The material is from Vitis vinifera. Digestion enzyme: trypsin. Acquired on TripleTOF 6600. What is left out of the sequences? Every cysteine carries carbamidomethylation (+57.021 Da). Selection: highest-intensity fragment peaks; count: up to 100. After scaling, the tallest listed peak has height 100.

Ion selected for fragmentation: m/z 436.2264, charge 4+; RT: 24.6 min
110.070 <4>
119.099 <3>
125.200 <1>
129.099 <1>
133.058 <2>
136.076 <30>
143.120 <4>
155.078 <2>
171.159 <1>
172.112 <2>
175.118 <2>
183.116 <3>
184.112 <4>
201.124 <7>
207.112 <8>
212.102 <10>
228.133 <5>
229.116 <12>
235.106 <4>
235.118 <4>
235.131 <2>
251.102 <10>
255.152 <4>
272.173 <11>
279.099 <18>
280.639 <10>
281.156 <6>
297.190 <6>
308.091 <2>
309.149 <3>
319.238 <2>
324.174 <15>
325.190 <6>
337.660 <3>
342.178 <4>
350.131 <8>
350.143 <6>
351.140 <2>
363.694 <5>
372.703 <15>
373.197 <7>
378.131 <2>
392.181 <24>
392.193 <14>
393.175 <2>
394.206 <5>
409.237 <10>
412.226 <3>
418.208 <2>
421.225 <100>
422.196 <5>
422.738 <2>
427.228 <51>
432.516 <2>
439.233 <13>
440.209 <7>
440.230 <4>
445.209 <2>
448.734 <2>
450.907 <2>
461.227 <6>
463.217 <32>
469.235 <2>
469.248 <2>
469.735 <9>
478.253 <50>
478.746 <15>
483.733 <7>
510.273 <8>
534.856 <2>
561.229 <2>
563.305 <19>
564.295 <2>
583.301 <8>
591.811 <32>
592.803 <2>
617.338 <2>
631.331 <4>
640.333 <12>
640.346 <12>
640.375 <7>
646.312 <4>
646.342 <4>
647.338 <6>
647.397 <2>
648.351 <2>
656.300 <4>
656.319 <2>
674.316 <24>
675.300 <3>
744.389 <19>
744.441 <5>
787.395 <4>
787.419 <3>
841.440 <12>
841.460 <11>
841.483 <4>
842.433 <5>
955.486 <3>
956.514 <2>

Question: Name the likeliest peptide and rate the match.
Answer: IDYAPGGLNPPHTHPR
Match probability: 99%

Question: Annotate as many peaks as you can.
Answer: 110.070 = H immonium; 136.076 = Y immonium; 155.078 = internal PG; 175.118 = y1; 184.112 = internal NP-CO; 201.124 = a2; 207.112 = internal YA-CO; 212.102 = internal NP; 228.133 = internal LN; 229.116 = b2; 235.106 = internal YA; 235.118 = internal PH; 251.102 = internal DY-CO; 255.152 = y2-NH3; 272.173 = y2; 279.099 = internal DY; 281.156 = y7^3; 324.174 = y5^2; 325.190 = internal LNP; 342.178 = internal GGLN; 350.131 = internal DYA; 351.140 = internal DYA isotope; 363.694 = y6-H2O^2; 372.703 = y6^2; 392.181 = b3; 409.237 = y3; 412.226 = y7-H2O^2; 421.225 = y7^2; 427.228 = y12^3; 439.233 = internal PGGLN; 440.230 = internal PGGLN isotope; 445.209 = b4-H2O; 450.907 = y13^3; 463.217 = b4; 469.235 = y8-H2O^2; 469.735 = y8-NH3^2; 478.253 = y8^2; 478.746 = y8^2 isotope; 510.273 = y4; 563.305 = y10^2; 583.301 = y11-NH3^2; 591.811 = y11^2; 631.331 = y12-H2O^2; 640.333 = y12^2; 646.312 = a7; 647.338 = y5; 648.351 = y5 isotope; 656.300 = b7-H2O; 674.316 = b7; 744.389 = y6; 787.395 = b8; 841.440 = y7; 842.433 = y7 isotope; 955.486 = y8

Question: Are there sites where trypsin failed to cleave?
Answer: No.

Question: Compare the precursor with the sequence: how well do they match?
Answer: Calculated m/z 436.2247 implies an error of +4.0 ppm.